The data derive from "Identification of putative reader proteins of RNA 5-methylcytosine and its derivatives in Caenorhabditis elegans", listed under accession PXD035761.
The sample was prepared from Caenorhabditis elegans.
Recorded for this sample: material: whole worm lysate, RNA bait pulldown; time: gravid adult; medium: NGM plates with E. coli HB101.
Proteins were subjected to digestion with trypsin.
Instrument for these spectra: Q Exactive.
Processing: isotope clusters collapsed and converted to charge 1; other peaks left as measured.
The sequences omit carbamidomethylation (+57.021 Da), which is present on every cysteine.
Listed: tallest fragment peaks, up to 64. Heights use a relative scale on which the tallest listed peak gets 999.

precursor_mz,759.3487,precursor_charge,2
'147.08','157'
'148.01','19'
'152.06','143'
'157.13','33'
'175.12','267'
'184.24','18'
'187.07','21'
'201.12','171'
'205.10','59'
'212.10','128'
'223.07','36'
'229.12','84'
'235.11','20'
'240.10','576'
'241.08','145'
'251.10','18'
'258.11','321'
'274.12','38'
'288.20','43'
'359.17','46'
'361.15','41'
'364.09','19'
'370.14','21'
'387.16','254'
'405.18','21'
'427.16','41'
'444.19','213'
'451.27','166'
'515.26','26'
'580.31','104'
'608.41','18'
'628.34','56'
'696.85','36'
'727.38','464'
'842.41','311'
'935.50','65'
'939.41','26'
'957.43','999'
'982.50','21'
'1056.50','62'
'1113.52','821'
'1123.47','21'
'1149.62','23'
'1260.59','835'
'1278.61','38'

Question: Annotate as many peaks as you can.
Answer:
- 175.12: y1 +R
- 288.20: y2 +L
- 451.27: y3 +Y
- 580.31: y4 +E
- 727.38: y5 +F
- 842.41: y6 +N[+0.9840]
- 957.43: y7 +D
- 1056.50: y8 +V
- 1113.52: y9 +G
- 1260.59: y10 +F
- 258.11: b2 +EQ
- 405.18: b3 +F
- 939.41: y7-18
- 240.10: b2-18
- 241.08: b2-17
- 387.16: b3-18
- 444.19: b4-18
- 205.10: int(FG)

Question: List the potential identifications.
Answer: {"EQFGVDN[+0.9840]FEYLR": "99%"}